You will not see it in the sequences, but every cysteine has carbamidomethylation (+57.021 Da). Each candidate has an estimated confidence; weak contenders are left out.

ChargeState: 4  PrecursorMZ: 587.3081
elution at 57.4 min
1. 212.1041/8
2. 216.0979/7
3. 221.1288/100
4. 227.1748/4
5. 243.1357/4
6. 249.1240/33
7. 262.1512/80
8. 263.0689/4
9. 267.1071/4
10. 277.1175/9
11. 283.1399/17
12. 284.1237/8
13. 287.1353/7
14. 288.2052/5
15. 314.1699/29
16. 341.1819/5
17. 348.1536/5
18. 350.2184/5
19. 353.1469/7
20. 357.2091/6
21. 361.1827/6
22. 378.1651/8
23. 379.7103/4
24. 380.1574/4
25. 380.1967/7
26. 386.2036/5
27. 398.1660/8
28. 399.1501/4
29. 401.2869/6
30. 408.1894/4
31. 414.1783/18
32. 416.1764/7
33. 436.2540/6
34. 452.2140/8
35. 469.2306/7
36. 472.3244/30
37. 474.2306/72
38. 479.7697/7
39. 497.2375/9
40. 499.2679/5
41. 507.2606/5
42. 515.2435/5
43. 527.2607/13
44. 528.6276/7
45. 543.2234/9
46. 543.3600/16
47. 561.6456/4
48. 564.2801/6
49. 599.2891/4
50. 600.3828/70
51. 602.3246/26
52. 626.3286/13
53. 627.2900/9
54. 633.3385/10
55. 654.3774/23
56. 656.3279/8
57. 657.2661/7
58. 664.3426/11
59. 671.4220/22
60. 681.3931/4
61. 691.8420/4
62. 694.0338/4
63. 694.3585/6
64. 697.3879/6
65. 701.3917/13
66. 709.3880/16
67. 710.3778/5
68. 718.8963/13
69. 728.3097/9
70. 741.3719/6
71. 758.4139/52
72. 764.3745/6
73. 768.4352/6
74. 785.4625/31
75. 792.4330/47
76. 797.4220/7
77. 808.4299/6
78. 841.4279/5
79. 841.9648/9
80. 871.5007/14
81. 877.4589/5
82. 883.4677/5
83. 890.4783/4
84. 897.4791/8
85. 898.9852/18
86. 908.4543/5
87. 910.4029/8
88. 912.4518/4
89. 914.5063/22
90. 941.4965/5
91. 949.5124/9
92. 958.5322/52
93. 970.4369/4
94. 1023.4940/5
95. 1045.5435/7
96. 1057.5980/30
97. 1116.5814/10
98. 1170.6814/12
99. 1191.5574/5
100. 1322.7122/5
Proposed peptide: TFEATNVFEHLVSIGVKPDSR (confidence 99%)
Modified residues: none
Molecular formula: C105H164N28O33
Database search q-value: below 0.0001
Peak labels: 216.10 internal-TN, 221.13 a2, 249.12 b2, 262.15 y2, 267.11 internal-EH, 277.12 internal-FE, 287.14 internal-ATN, 341.18 internal-KPD, 348.15 internal-FEA, 350.22 internal-HLV, 378.17 b3, 379.71 y7^2+, 386.20 internal-ATNV, 414.18 internal-FEH, 416.18 internal-EATN, 436.25 y8^2+, 474.23 y4, 479.77 y9^2+, 527.26 internal-FEHL, 528.63 y14^3+, 561.65 y15^3+, 602.32 y5, 633.34 y17^3+, 654.38 y12^2+, 701.39 y6, 710.38 y13-17^2+, 718.90 y13^2+, 758.41 y7, 792.43 y14^2+, 841.96 y15^2+, 871.50 y8, 890.48 y16-17^2+, 898.99 y16^2+, 941.50 y9-17, 949.51 y17^2+, 958.53 y9, 1057.60 y10, 1170.68 y11

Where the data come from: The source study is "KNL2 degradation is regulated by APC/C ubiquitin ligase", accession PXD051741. The origin of the sample is Arabidopsis thaliana. Experimental condition: extract: IgG bead affinity purification, in-gel tryptic digest. Protease used: trypsin. Spectra from maXis.